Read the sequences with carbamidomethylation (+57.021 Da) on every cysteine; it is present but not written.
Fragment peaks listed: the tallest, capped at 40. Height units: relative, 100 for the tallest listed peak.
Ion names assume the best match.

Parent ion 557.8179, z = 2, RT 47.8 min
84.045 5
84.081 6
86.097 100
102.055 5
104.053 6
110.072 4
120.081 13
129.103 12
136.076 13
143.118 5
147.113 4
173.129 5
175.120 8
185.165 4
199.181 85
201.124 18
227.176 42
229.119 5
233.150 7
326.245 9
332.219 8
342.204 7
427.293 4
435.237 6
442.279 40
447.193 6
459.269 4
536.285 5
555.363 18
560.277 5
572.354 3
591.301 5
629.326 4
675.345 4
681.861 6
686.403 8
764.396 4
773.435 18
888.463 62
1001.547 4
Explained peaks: 175.120 (y1), 442.279 (y4), 555.363 (y5), 686.403 (y6), 773.435 (y7), 888.463 (y8), 1001.547 (y9), 227.176 (b2), 342.204 (b3), 560.277 (b5), 199.181 (a2), 201.124 (ID-28 internal), 229.119 (ID internal), 447.193 (IDSM internal), 86.097 (imm. L/I), 104.053 (imm. M)
Candidates:
* IIDSMIPIGR	near certain
Modified residues: none | Molecular formula: C49H87N13O14S | Precursor mass error: -0.3 ppm | Explained intensity: 75% | Order not shown by the fragments: P7-G9

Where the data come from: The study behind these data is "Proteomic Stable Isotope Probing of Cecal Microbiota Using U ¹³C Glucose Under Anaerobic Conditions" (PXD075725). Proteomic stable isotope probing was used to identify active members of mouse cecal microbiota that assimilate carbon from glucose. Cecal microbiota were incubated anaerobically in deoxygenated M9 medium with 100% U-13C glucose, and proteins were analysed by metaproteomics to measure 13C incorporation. Sample conditions: organism: mouse cecal microbiota; treatment: 100% U-13C glucose labelling; medium: deoxygenated M9 medium with 0.3 g/L sodium thioglycolate; setting: anaerobic incubation. The digestion used trypsin. Spectra were recorded on Orbitrap Fusion Lumos using HCD fragmentation.